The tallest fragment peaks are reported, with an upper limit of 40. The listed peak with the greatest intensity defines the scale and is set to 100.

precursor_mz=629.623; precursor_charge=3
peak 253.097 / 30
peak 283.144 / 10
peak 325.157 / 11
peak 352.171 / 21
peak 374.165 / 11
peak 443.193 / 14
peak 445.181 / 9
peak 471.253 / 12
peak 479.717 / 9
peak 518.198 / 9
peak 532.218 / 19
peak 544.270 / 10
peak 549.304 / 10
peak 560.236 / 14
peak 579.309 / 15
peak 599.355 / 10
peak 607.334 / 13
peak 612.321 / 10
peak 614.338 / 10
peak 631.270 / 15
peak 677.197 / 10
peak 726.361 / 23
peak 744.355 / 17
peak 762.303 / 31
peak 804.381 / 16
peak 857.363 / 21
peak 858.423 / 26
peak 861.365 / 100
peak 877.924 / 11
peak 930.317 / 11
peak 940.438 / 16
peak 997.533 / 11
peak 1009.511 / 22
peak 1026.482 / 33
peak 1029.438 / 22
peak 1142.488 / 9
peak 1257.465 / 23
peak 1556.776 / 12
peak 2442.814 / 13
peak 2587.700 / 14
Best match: VPEFADSDPANIVHDFN - fairly confident, 90%
Modified residues: none
Elemental formula: C84H119N21O29
Matched intensity: 40%
Bond coverage: 6 of 16
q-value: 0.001
Source protein: Integral membrane protein 2B (ITM2B, Q9Y287)
Protein positions: 134-150
Observed mass: 1885.847 Da
Order taken from the database: V1-A5, D6-D8, P9-A10, I12-V13, H14-D15, F16-N17
Annotated peaks: 861.365 -> b8, 1026.482 -> y9, 858.423 -> y7, 726.361 -> y6-H2O, 1029.438 -> b10, 532.218 -> y4, 744.355 -> y6, 804.381 -> b15(2+), 560.236 -> PEFAD internal, 544.270 -> b5

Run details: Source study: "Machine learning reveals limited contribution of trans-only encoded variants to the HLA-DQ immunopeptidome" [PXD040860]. Sample source (organism): Homo sapiens. Which protease was used? None; the peptides were measured undigested. Measurements were performed with TripleTOF 5600 as the instrument.